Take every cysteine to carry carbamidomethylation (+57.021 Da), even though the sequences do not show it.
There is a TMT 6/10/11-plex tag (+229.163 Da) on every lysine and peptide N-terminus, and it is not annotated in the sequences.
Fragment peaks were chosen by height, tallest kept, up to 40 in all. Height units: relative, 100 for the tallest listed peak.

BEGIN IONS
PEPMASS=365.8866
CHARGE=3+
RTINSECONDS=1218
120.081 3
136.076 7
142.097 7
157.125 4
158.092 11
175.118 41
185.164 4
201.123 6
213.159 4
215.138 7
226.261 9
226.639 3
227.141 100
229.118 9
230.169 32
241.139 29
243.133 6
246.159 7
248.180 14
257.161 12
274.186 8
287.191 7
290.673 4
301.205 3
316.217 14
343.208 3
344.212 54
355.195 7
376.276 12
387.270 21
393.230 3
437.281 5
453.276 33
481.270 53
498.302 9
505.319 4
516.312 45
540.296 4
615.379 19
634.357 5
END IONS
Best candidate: GGHVEIVR (very high)
PTMs: only the fixed ones
Elemental formula: C45[13C]4H83N14[15N]O13
Calculated mass: 1094.6399 Da
Matched intensity: 69%
Bond coverage: 7 of 7
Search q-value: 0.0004
From protein: Kinase D-interacting substrate of 220 kDa (KIDINS220, Q9ULH0)
Location: 279-286
Neutral mass: 1094.638 Da
Peaks accounted for: {"158.092": "y1-NH3", "175.118": "y1", "185.164": "internal IV-CO", "201.123": "internal VE-CO", "213.159": "internal IV", "215.138": "internal EI-CO", "229.118": "internal VE", "230.169": "whole tag", "241.139": "b3(2+)", "243.133": "internal EI", "257.161": "y2-NH3", "274.186": "y2", "287.191": "b1", "290.673": "b4(2+)", "316.217": "a2", "344.212": "b2", "355.195": "b5(2+)", "387.270": "y3", "453.276": "a3", "481.270": "b3", "498.302": "y4-H2O", "516.312": "y4", "615.379": "y5"}

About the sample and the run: The material is from Homo sapiens. Recorded for this sample: strain: SaOS-2; material: osteosarcoma cells; tmt mix: MST4 overexpression and empty vector control, three replicates each. Digestion was done with trypsin. Acquisition: HCD on Orbitrap Fusion.